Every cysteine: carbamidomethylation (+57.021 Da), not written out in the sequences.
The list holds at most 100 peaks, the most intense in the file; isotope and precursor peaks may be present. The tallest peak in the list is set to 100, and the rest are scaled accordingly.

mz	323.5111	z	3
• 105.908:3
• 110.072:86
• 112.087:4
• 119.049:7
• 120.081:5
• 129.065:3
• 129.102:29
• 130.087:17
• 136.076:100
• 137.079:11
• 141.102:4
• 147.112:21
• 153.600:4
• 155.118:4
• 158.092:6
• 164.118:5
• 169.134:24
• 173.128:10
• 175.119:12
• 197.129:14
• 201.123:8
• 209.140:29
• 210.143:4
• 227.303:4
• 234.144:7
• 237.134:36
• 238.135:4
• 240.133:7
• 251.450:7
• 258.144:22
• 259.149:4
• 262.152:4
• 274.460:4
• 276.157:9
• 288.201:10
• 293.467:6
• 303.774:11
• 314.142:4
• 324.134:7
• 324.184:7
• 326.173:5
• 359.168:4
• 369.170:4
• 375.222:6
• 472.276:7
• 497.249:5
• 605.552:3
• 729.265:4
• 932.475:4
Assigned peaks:
y1 +K 147.112
y2 +E 276.157
y3 +V 375.222
y4 +P 472.276
b2 +HV 237.134
b4 +PY 497.249
y1-H2O 129.102
y1-NH3 130.087
y2-H2O 258.144
a2 209.140
int(VP-CO) 169.134
int(VP) 197.129
int(PVE) 326.173
imm(H) 110.072
imm(Y) 136.076
imm(Y) M+1 137.079
a2 M+1 210.143
b2 M+1 238.135
y2-H2O M+1 259.149
Ranking:
1) HVPYPVEK, confident, 99%
Theoretical neutral mass: 967.5127 Da
Error: -1.3 ppm
From protein: RH04334p (Vajk2, Q8SZM2)
Protein positions: 99-106
Protein's organism: Drosophila melanogaster

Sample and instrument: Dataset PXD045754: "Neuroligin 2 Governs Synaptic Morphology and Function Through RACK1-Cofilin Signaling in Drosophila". Derived from Drosophila melanogaster. Sample conditions: extract: affinity pull-down. Digestion enzyme: trypsin. Which instrument and fragmentation? Q Exactive and HCD.